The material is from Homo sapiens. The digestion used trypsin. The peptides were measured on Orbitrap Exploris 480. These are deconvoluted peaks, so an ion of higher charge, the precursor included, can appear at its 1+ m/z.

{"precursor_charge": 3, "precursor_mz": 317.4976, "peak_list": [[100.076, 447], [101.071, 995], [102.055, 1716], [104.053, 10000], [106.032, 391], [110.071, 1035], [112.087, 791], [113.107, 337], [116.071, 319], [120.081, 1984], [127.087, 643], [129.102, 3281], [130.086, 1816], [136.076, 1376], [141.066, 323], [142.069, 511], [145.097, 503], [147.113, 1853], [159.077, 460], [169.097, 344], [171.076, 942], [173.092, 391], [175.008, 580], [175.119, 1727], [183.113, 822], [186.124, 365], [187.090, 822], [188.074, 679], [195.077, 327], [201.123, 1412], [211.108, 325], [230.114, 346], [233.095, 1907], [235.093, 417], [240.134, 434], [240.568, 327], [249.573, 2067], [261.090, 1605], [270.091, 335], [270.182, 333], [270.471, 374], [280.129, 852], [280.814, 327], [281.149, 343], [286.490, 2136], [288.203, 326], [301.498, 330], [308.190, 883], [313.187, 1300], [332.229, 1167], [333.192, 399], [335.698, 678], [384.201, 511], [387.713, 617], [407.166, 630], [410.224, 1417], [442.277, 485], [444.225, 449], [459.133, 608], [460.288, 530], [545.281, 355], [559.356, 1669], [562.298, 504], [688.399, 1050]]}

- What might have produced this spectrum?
  MMEVQK(cam)K
Match confidence: strong, 90%

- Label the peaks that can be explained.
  {"101.071": "Imm-Q", "102.055": "Imm-E", "104.053": "Imm-M", "129.102": "y1-H2O", "130.086": "y1-NH3", "147.113": "y1", "235.093": "a2", "332.229": "y2", "335.698": "y5-H2O++", "410.224": "y6++", "442.277": "y3-H2O", "460.288": "y3", "559.356": "y4", "688.399": "y5"}

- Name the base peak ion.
  The annotation at m/z 104.053 is Imm-M, which stands for the immonium ion of methionine.

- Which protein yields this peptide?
  Serine-protein kinase ATM (ATM, Q13315), residues 2805 to 2811.

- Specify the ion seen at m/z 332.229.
  Peak m/z 332.229 -> y2: the last 2 residues (KK), charge 1+.